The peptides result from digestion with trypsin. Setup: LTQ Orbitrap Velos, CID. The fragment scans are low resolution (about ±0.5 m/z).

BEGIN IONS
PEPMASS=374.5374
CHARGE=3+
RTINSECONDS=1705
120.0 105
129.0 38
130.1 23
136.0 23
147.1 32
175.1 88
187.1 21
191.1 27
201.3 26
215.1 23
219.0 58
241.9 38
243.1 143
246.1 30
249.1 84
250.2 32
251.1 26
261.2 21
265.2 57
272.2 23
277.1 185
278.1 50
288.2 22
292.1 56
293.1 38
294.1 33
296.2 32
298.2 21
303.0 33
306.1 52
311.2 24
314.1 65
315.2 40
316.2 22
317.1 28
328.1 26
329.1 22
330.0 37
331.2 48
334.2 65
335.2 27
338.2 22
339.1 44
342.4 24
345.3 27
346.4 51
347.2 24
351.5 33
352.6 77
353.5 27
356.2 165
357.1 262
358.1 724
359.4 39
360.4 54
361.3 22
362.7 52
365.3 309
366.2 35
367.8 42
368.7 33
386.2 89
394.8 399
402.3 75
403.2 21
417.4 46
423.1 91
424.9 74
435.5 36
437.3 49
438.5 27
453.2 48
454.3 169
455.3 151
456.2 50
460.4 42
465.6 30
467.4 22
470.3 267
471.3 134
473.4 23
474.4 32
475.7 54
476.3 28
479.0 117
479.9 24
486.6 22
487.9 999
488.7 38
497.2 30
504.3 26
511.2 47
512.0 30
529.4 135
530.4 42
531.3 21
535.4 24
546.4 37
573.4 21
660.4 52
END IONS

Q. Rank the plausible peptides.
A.
  FWKEEGVVK (0.99)

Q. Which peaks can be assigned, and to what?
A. y3+ +VVK 345.3, y4+ +G 402.3, y6+ +EE 660.4, y7++ +K 394.8, y8++ +W 487.9, b2+ +FW 334.2, Imm-F 120.0, y4+ M+1 403.2

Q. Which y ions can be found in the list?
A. y3, y4, y6, y7 and y8.

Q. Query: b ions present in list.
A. b2.